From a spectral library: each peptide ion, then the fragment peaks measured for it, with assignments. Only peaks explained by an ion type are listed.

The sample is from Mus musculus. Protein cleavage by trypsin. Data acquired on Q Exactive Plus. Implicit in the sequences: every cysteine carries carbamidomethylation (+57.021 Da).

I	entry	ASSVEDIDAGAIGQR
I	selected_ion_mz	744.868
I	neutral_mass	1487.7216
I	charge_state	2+
mz,Rel. Int.,annotation
159.076,117,b2+
159.113,216,SV-CO internal
175.119,335,y1+
187.107,150,SV internal
201.123,98,VE-CO internal
217.081,48,ED-CO internal
228.098,444,b3-H2O+
229.118,97,VE internal
242.149,74,GAI internal
245.076,79,ED internal
246.105,38,b3+
299.169,171,IGQ internal
327.165,226,b4-H2O+
344.144,73,VED internal
360.198,325,y3+
431.174,86,SVED internal
456.205,38,b5-H2O+
473.282,166,y4+
474.220,39,b5+
544.320,97,y5+
589.243,121,b6+
601.342,451,y6+
672.377,626,y7+
787.404,1000,y8+
900.489,355,y9+
1015.517,609,y10+
1144.558,709,y11+
1243.619,42,y12+
Estimated confidence: secure, 99%